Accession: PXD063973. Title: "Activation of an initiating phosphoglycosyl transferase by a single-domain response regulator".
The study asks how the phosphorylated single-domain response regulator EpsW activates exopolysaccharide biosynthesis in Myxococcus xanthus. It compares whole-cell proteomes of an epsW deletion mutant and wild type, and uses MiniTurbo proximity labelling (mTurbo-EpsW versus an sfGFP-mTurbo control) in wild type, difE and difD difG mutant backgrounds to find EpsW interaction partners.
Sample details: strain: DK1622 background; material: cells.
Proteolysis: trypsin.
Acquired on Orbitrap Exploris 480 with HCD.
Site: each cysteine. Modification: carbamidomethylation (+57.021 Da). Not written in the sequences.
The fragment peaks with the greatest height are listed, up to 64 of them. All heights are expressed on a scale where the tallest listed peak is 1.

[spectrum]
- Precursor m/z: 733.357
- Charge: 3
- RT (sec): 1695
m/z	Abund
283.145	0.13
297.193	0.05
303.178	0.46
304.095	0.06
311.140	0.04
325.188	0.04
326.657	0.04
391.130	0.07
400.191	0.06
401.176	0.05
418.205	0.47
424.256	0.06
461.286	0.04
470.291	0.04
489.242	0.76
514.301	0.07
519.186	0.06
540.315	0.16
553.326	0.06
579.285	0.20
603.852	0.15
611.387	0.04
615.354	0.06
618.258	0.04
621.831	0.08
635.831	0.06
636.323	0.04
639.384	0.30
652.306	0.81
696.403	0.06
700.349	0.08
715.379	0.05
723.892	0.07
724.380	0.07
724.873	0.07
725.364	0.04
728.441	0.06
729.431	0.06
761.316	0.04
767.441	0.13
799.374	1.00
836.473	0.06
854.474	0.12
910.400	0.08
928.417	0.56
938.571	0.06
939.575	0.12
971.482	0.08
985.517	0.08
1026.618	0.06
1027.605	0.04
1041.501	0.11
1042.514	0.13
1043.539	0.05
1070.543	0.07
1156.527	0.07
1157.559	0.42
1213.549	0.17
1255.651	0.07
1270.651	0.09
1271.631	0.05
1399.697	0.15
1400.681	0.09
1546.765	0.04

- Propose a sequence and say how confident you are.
  SKGGPIVGASMGDLEFYAN[Deamidated]GAR
Confidence: 0.98

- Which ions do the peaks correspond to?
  [(283.145, "FY-CO internal"), (303.178, "y3"), (304.095, "MGD internal"), (311.140, "FY internal"), (325.188, "GGPI internal"), (326.657, "y6^2+"), (391.130, "SMGD internal"), (400.191, "y7^2+"), (401.176, "y4-NH3"), (418.205, "y4"), (489.242, "y5"), (540.315, "b6"), (579.285, "b13^2+"), (611.387, "a7"), (635.831, "b14^2+"), (639.384, "b7"), (652.306, "y6"), (696.403, "b8"), (700.349, "b15^2+"), (767.441, "b9"), (799.374, "y7"), (854.474, "b10"), (910.400, "y8-H2O"), (928.417, "y8"), (985.517, "b11"), (1041.501, "y9"), (1042.514, "y9 13C"), (1156.527, "y10"), (1157.559, "b13"), (1213.549, "y11"), (1270.651, "b14"), (1399.697, "b15"), (1546.765, "b16")]